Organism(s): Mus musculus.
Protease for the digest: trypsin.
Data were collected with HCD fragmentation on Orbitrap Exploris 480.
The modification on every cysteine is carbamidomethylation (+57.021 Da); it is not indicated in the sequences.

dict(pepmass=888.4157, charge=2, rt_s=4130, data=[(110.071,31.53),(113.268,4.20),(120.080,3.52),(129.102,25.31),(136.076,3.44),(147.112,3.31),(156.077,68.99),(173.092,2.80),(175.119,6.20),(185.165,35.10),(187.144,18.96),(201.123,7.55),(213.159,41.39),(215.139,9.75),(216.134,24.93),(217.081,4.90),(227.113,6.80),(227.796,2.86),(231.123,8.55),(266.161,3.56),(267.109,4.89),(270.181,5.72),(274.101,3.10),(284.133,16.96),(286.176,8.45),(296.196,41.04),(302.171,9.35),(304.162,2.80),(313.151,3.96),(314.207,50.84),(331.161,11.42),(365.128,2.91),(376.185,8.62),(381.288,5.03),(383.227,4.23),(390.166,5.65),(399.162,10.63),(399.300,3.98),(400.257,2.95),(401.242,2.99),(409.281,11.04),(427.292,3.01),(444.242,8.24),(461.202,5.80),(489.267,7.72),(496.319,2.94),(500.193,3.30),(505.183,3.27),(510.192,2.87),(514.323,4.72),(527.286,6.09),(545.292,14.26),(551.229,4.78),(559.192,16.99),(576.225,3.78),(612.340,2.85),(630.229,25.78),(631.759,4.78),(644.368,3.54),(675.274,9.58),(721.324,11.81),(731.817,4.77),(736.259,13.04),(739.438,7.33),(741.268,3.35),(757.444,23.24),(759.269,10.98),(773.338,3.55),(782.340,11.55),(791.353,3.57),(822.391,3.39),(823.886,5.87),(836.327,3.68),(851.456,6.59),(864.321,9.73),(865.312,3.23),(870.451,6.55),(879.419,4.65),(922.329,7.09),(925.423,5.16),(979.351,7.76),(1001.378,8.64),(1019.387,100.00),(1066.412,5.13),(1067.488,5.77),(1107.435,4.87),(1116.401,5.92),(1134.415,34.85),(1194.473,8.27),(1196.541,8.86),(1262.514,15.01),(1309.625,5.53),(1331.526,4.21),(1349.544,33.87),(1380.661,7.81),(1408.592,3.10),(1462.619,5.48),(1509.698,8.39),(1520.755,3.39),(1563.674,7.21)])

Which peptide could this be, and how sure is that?
LVTISKDPYEACDGAH
Assignment confidence: 0.99

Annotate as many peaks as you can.
110.071 imm(H)
136.076 imm(Y)
156.077 y1
185.165 a2
187.144 int TI-28
201.123 int VT
213.159 b2
215.139 int TI
216.134 int SK
227.113 y2
284.133 y3
296.196 b3-18
302.171 int TIS
313.151 int SKD-18
314.207 b3
331.161 int SKD
390.166 int PYE
399.162 y4
401.242 int VTIS
409.281 b4-18
427.292 b4
444.242 int ISKD
461.202 int PYEA
510.192 y9^2+
514.323 b5
559.192 y5
630.229 y6
631.759 y11^2+
675.274 y12^2+
731.817 y13^2+
736.259 int PYEACD
739.438 b7-18
741.268 y7-18
757.444 b7
759.269 y7
773.338 y14-18^2+
782.340 y14^2+
922.329 y8
1001.378 y9-18
1019.387 y9
1116.401 y10-18
1134.415 y10
1262.514 y11
1331.526 y12-18
1349.544 y12
1462.619 y13
1563.674 y14

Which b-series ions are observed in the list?
b2, b3, b4, b5 and b7.

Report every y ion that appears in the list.
y1, y2, y3, y4, y5, y6, y7, y8, y9, y10, y11, y12, y13 and y14.